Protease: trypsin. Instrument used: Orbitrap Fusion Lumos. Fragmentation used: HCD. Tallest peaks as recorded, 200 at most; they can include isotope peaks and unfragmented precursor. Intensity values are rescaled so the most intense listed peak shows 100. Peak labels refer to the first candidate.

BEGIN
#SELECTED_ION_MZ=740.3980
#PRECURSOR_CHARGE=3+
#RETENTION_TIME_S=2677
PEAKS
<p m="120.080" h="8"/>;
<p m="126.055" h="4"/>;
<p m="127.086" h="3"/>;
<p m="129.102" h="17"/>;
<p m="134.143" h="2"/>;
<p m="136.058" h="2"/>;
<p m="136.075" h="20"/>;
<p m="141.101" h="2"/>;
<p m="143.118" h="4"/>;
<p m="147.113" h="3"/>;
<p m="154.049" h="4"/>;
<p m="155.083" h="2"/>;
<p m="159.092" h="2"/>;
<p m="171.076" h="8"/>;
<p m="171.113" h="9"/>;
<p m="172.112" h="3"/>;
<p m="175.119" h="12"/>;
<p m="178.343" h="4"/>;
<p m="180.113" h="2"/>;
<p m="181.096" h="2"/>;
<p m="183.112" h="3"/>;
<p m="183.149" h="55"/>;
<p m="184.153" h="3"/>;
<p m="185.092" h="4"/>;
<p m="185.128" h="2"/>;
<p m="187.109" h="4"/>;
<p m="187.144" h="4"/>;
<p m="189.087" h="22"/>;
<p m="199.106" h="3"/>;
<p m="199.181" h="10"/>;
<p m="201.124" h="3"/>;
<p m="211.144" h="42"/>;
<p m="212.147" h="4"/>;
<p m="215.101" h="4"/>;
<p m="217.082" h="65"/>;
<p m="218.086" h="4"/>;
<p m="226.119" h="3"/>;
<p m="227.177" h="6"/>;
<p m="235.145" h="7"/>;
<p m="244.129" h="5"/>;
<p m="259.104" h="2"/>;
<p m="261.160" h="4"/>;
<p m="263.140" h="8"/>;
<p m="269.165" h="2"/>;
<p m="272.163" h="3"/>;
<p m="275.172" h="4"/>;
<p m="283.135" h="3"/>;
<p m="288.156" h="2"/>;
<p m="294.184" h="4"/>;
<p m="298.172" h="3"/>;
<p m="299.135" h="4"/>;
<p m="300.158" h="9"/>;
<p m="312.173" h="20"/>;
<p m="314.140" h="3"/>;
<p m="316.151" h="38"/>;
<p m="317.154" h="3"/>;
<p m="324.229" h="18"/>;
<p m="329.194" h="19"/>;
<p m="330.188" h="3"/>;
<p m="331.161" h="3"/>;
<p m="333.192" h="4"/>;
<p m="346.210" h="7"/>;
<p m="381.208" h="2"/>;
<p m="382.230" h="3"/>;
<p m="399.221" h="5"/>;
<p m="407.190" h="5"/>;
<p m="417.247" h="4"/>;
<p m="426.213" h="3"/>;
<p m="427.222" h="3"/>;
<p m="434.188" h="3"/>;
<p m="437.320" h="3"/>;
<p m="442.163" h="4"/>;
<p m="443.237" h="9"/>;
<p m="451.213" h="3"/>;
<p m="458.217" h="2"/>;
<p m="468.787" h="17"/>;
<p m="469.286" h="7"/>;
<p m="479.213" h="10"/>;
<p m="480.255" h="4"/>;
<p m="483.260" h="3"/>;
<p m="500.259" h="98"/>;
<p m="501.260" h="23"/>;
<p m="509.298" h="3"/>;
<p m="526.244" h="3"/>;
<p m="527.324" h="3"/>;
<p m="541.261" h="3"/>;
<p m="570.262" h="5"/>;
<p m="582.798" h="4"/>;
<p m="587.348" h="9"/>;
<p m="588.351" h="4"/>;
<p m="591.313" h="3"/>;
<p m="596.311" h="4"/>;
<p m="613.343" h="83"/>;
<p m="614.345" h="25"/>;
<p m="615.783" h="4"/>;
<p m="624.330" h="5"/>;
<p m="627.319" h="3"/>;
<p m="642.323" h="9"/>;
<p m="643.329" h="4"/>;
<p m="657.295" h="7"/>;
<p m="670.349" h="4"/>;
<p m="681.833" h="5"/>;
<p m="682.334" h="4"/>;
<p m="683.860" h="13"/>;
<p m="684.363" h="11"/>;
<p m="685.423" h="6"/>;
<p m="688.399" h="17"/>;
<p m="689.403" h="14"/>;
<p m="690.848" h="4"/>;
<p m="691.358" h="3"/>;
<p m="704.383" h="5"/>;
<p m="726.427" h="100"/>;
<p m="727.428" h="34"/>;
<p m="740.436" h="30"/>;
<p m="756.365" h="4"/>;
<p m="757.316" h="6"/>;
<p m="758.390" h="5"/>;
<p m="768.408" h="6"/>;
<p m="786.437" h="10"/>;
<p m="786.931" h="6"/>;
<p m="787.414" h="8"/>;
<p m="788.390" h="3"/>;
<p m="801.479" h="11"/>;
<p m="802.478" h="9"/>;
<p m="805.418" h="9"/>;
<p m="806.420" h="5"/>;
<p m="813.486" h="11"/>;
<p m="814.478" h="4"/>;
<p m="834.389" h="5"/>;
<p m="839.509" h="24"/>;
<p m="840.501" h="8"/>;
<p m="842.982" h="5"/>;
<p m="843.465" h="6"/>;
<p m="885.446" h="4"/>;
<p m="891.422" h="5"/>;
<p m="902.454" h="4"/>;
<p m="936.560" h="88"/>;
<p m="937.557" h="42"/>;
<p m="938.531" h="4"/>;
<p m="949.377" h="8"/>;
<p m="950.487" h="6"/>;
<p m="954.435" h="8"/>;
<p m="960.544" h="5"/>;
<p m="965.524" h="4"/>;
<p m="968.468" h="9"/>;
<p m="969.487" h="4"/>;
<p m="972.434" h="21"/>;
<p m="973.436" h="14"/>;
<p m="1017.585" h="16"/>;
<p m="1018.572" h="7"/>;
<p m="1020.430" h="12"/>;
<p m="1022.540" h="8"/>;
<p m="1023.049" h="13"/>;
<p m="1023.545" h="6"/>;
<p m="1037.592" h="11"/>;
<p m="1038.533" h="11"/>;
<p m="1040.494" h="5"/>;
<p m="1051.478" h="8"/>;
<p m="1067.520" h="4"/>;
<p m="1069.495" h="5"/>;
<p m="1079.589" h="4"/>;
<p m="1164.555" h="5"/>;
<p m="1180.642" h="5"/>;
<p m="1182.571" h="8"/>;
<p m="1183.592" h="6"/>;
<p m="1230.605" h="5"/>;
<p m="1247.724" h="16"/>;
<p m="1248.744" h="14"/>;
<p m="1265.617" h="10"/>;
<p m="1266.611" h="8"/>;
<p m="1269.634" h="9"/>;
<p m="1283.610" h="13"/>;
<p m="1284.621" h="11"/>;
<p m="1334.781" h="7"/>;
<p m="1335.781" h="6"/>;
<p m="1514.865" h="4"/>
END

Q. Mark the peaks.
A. 726.43 = y7; 500.26 = y5; 936.56 = y9; 613.34 = y6; 217.08 = b2; 183.15 = internal PL-CO; 937.56 = y9 M+1; 211.14 = internal PL; 316.15 = b3; 727.43 = y7 M+1; 614.35 = y6 M+1; 839.51 = y8; 501.26 = y5 M+1; 189.09 = a2; 972.43 = b8; 136.08 = imm Y; 312.17 = y3-NH3; 329.19 = y3; 324.23 = internal PIL; 468.79 = y9^2; 973.44 = b8 M+1; 1023.05 = b19^2; 1283.61 = b11; 175.12 = y1; 1284.62 = b11 M+1; 199.18 = internal IL-CO; 479.21 = b4; 1265.62 = b11-H2O; 443.24 = y4; 171.11 = internal LG; 642.32 = b11^2; 263.14 = internal VY; 954.44 = b8-H2O; 1182.57 = b10; 1266.61 = b11-H2O M+1; 1051.48 = b9-H2O; 1334.78 = y13; 469.29 = y9^2 M+1; 235.15 = internal VY-CO; 227.18 = internal IL; 1335.78 = y13 M+1; 757.32 = b6; 1023.55 = b19^2 M+1; 244.13 = internal DK; 681.83 = b12-H2O^2; 1069.50 = b9; 1164.56 = b10-H2O; 407.19 = internal YDK; 143.12 = internal LG-CO; 690.85 = b12^2; 442.16 = internal YYD; 682.33 = b12-H2O^2 M+1; 185.09 = internal SP; 212.15 = internal PL M+1; 218.09 = b2 M+1; 596.31 = y6-NH3; 317.15 = b3 M+1; 526.24 = b9-H2O^2; 199.11 = internal TP; 184.15 = internal PL-CO M+1; 331.16 = internal DKS; 426.21 = y4-NH3; 127.09 = internal PG-CO; 288.16 = a3; 155.08 = internal PG; 181.10 = internal TP-H2O

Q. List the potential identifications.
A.
1. SEVYYDKSPLTPILLGNPGR (prob. 99%)

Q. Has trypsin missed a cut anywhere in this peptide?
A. Missed sites: 1, after K7.